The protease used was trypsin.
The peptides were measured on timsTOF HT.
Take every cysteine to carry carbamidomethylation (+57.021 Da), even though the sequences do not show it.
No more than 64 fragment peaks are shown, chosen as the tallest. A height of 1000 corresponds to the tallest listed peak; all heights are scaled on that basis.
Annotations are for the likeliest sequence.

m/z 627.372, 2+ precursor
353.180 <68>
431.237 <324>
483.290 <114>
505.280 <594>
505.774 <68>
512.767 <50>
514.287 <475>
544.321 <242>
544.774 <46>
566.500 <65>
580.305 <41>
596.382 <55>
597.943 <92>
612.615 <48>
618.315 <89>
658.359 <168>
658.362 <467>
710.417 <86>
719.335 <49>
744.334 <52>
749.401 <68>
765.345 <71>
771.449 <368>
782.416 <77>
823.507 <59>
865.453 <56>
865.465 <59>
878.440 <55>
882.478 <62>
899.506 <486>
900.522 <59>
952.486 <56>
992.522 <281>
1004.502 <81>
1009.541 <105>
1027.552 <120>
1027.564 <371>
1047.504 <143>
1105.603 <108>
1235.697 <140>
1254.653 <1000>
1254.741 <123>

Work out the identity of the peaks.
y3: 431.237
y4: 544.321
y5: 658.362
y6: 771.449
y7: 899.506
y8: 1027.564
y8++: 514.287
b4: 483.290
b5: 596.382
b6: 710.417
b7: 823.507
y7-NH3: 882.478
y8-NH3++: 505.774

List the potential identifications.
1. LIQQLNLQQR: 0.99

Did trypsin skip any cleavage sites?
None were missed.

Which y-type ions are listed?
y3, y4, y5, y6, y7 and y8.